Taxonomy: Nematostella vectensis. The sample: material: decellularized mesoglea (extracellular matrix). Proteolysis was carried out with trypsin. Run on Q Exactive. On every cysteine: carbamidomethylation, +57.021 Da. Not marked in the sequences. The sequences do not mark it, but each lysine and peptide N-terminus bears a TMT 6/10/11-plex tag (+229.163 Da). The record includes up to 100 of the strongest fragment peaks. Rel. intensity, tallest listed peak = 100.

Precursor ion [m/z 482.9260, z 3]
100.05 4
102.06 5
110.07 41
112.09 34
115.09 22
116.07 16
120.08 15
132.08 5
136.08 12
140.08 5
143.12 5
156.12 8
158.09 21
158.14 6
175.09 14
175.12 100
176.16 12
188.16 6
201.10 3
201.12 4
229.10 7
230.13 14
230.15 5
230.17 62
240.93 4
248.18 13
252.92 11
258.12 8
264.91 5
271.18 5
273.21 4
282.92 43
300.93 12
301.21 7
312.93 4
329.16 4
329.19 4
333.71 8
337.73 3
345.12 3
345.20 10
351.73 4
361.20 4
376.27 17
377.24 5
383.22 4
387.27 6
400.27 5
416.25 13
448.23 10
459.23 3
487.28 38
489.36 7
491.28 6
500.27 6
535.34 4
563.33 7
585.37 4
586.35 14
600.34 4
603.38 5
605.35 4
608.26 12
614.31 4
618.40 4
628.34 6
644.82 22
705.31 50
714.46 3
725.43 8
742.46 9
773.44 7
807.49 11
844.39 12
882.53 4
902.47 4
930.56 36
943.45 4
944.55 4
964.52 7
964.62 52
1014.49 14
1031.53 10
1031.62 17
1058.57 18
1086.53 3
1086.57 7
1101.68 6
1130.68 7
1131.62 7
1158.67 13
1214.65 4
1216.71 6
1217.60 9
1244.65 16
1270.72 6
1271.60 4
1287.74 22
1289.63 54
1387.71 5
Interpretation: WAVRPCSWR
Posterior probability: 99%
Close rivals: none found
Mass error: +0.6 ppm; Intensity explained: 36%; Bond coverage: 8 of 8; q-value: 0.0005; Protein: Macrophage mannose receptor 1-like (NEMVEDRAFT_v1g196785, A7RGD7); Protein positions: 1614-1622
Interpreted peaks:
175.12	y1
361.20	y2
448.23	y3
608.26	y4
705.31	y5
416.25	b1
487.28	b2
586.35	b3
742.46	b4
500.27	b6++
1086.57	b7
158.09	y1-NH3
844.39	y6-NH3
943.45	y7-NH3
1014.49	y8-NH3
725.43	b4-NH3
714.46	a4
1058.57	a7
345.12	internal-PCS
112.09	imm R-NH3
230.17	cleaved tag